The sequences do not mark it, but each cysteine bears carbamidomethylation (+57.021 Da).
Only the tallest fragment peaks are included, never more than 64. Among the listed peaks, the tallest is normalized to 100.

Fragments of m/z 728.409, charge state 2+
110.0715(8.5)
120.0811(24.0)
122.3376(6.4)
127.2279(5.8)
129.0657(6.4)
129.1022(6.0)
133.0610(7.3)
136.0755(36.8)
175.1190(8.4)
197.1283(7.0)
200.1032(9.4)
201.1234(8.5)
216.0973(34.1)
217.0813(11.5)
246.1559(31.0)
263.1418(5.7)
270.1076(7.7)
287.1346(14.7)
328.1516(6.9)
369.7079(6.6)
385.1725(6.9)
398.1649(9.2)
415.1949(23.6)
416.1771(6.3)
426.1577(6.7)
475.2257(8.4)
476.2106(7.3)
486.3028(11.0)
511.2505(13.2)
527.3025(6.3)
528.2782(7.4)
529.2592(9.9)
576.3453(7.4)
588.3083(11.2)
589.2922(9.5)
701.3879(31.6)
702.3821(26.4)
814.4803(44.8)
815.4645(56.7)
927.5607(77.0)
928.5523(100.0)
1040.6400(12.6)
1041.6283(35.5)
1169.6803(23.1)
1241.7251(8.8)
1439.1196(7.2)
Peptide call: TNAQIILLIDN(deam)AR 60%; else TNAQ(deam)IILLIDNAR 35%
The peaks do not settle the modification site.
Protein match: Keratin, type I cytoskeletal 23 (KRT23, Q9C075)
Neutral mass: 1454.803 Da
Peak labels, assuming the first: y(8) = 928.5523, y(7) = 815.4645, y(9) = 1041.6283, b(2) = 216.0973, y(2) = 246.1559, y(6) = 702.3821, b(4) = 415.1949, y(10) = 1169.6803, b(3) = 287.1346, b(5)-NH3 = 511.2505, y(5) = 589.2922, internal-AQ = 200.1032, b(4)-NH3 = 398.1649, y(1) = 175.1190, b(3)-NH3 = 270.1076, b(5) = 528.2782, y(10)-H2O 2+ = 576.3453, y(4) = 476.2106

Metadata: Biological source: Homo sapiens. Sample conditions: run type: fraction series; strain: Hep3B; material: cells; health: hepatocellular carcinoma; method: Q Exactive, data-dependent LC-MS/MS; fraction: fraction 7. Fragmentation was carried out by HCD.